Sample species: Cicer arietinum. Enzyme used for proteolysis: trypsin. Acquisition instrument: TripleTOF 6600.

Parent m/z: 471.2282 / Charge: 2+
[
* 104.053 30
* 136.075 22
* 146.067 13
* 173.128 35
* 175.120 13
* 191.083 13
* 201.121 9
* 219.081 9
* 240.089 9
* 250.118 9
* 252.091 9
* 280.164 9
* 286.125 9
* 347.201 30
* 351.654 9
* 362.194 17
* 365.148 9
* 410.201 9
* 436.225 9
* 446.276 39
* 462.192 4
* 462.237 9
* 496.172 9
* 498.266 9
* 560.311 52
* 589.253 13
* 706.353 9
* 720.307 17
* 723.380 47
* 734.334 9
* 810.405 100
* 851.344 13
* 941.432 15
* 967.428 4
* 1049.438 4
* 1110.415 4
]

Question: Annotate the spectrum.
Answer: 104.053 (imm(M)) | 136.075 (imm(Y)) | 175.120 (y1) | 191.083 (a2) | 219.081 (b2) | 347.201 (y3) | 362.194 (y6 2+) | 365.148 (int(SYN)) | 446.276 (y4) | 560.311 (y5) | 706.353 (y6-NH3) | 723.380 (y6) | 810.405 (y7)

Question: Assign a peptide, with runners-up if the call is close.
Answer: MSYNVATR (secure, 99%)

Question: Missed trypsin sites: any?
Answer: No.

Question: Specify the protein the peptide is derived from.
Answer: Protein ILITYHIA (LOC101490900, A0A1S3E2I3), residues 569 to 576.

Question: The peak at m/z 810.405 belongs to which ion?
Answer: What appears at m/z 810.405 is y7, namely the last 7 residues (SYNVATR), charge 1+.